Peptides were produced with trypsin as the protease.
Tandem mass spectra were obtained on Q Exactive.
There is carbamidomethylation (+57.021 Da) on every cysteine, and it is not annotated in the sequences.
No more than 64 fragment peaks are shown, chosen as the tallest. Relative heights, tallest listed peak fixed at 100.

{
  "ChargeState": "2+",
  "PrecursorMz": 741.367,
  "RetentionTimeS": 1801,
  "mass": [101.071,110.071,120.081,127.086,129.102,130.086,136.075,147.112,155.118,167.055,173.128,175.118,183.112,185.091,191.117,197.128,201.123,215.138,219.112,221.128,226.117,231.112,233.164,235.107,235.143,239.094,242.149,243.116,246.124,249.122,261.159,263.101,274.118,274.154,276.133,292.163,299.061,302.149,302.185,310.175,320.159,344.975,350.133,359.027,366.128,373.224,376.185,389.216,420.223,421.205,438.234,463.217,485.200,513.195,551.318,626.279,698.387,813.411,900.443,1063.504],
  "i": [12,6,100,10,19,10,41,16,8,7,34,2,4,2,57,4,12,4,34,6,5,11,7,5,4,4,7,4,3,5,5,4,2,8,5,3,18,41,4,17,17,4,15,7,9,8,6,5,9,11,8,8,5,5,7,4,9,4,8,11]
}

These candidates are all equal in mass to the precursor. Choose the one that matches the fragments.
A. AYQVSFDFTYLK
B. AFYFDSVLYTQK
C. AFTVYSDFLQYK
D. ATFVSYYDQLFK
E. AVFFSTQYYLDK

The answer is C, AFTVYSDFLQYK. Counting the matched b and y ions gives 2 for A, 2 for B, 10 for C, 4 for D and 1 for E.

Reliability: 99%
Peak annotations:
m/z 101.071: Q immonium
m/z 120.081: F immonium
m/z 129.102: y1-H2O
m/z 130.086: y1-NH3
m/z 136.075: Y immonium
m/z 147.112: y1
m/z 173.128: internal TV-CO
m/z 183.112: internal TV-H2O
m/z 191.117: a2
m/z 201.123: internal TV
m/z 219.112: b2
m/z 221.128: internal FT-CO
m/z 231.112: internal FT-H2O
m/z 233.164: internal FL-CO
m/z 235.107: internal DF-CO
m/z 242.149: internal LQ
m/z 249.122: internal FT
m/z 261.159: internal FL
m/z 263.101: internal DF
m/z 292.163: a3
m/z 302.149: b3-H2O
m/z 310.175: y2
m/z 320.159: b3
m/z 350.133: internal SDF
m/z 366.128: internal YSD
m/z 376.185: internal DFL
m/z 389.216: internal FLQ
m/z 420.223: y3-H2O
m/z 421.205: y3-NH3
m/z 438.234: y3
m/z 463.217: internal SDFL
m/z 513.195: internal YSDF
m/z 551.318: y4
m/z 698.387: y5
m/z 813.411: y6
m/z 900.443: y7
m/z 1063.504: y8